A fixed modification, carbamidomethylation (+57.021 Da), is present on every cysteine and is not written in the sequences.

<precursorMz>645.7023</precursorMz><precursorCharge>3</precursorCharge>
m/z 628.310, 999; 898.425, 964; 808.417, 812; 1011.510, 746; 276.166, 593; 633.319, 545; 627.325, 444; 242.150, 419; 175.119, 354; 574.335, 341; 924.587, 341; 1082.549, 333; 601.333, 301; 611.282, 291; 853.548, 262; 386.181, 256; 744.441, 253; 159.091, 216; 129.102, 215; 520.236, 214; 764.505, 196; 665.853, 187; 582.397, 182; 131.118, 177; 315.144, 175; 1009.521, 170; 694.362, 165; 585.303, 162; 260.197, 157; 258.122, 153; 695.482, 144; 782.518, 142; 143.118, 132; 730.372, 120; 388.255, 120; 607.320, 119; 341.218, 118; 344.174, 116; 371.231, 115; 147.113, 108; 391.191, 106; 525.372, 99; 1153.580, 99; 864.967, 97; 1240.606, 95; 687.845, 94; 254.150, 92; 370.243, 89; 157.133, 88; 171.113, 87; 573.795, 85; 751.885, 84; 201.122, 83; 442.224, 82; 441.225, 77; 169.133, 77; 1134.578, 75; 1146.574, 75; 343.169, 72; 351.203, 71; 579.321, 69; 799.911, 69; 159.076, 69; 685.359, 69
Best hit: KILGLGLSAALN(-nh3)APIEDTR
How sure: 75%
Neutral mass: 1934.085 Da
Peak assignments:
898.425	y8
1011.510	y9
276.166	y2
633.319	y5
175.119	y1
924.587	b10
1082.549	y10
853.548	b9
520.236	y4
764.505	b8-H2O
582.397	b6
695.482	b7
782.518	b8
143.118	internal LG-CO
730.372	y6
341.218	internal LGLG
371.231	internal LGLS
391.191	y3
525.372	b5
1153.580	y11
1240.606	y12
171.113	internal LG
201.122	internal LS
169.133	b3-H2O++
159.076	internal SA

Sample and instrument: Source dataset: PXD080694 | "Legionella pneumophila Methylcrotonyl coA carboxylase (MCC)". Organisms in this study: Legionella pneumophila subsp. pneumophila and Legionella pneumophila subsp. pneumophila str. Philadelphia 1. Endogenous methylcrotonyl-CoA carboxylase from Legionella pneumophila was purified by affinity chromatography and resolved by SDS-PAGE. Excised gel bands were analysed by mass spectrometry to confirm the protein components identified in the cryo-EM structure. Conditions of this sample: strain: Philadelphia 1 (ATCC 33152); extract: StrepXT affinity purification, SDS-PAGE gel band. Peptides were produced with trypsin as the protease. These spectra were measured on Orbitrap Exploris 240.